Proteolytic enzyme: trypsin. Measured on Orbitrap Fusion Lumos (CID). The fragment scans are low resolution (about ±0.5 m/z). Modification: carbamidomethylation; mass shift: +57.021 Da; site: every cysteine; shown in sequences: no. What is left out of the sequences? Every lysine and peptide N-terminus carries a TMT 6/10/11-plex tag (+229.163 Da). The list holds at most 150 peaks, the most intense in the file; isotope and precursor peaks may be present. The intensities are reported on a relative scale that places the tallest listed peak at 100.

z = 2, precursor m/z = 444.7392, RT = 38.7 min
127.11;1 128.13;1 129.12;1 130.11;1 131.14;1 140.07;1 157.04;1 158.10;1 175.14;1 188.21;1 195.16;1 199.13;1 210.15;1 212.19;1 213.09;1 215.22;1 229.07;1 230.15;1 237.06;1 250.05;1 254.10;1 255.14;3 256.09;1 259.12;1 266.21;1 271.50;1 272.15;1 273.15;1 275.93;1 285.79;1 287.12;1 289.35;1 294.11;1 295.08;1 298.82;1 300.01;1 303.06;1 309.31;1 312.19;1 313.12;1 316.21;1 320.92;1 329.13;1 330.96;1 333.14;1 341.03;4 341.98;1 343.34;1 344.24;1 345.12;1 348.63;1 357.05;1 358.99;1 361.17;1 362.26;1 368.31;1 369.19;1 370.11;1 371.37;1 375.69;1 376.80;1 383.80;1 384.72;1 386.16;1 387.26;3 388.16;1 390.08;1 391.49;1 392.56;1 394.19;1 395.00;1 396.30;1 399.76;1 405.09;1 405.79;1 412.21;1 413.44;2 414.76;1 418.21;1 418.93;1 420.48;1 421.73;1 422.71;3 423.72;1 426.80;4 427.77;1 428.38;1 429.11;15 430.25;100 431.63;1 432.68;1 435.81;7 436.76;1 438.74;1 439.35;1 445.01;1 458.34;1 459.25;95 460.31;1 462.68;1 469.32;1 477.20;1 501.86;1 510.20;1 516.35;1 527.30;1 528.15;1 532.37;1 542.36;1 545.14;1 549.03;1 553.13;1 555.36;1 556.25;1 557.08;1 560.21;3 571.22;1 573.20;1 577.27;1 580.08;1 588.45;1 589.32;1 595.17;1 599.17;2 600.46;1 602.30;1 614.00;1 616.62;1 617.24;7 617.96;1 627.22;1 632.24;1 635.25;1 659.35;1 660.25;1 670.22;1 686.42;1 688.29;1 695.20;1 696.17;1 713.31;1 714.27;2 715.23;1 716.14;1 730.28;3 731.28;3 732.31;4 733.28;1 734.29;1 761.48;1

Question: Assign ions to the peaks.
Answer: 430.25 -> y4; 459.25 -> b3 +GGD; 560.21 -> b4 +T; 617.24 -> b5 +G; 255.14 -> y2-NH3; 435.81 -> parent-H2O^2+; 460.31 -> b3 isotope

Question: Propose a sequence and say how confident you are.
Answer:
* GGDTGPR, probability 99%

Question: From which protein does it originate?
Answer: Zinc transporter SLC39A7 (Slc39a7, Q6MGB4), residues 290 to 296.

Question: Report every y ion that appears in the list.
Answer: y4.